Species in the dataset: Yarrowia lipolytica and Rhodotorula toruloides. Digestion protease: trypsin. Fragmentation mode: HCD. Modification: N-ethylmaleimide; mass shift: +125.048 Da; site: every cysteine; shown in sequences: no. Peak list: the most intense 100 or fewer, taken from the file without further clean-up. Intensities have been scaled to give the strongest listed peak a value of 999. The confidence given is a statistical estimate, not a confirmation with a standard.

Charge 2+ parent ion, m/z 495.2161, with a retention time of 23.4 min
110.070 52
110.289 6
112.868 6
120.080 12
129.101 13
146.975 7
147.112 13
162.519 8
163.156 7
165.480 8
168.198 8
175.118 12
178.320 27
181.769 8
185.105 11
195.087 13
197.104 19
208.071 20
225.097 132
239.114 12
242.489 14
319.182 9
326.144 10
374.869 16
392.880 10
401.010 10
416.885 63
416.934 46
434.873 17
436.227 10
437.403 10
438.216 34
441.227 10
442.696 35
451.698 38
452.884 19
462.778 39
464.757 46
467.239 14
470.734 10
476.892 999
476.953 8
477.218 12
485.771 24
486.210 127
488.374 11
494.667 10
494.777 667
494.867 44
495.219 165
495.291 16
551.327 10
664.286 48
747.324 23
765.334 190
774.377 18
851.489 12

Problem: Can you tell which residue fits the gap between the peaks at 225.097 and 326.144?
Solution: The residue matching the gap of 101.047 is threonine (T), residue mass 101.048.

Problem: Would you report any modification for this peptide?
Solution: No, none.

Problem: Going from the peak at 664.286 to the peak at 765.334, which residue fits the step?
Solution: Gap 101.048: threonine (T), residue mass 101.048.

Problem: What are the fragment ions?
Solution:
mz,ion
175.118,y1
436.227,y3
664.286,y4
765.334,y5
451.698,y6²⁺
225.097,b2
326.144,b3
747.324,y5-H2O
442.696,y6-H2O²⁺
197.104,a2
486.210,precursor-H2O²⁺
110.070,immonium H
120.080,immonium F

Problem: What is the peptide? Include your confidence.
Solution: SHTCFNR (firm, 99%)

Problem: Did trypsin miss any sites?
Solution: No missed cleavages.

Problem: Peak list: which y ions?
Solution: y1, y3, y4, y5 and y6.

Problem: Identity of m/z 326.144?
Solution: The signal at m/z 326.144 corresponds to b3, namely the first 3 residues (SHT), charge 1+.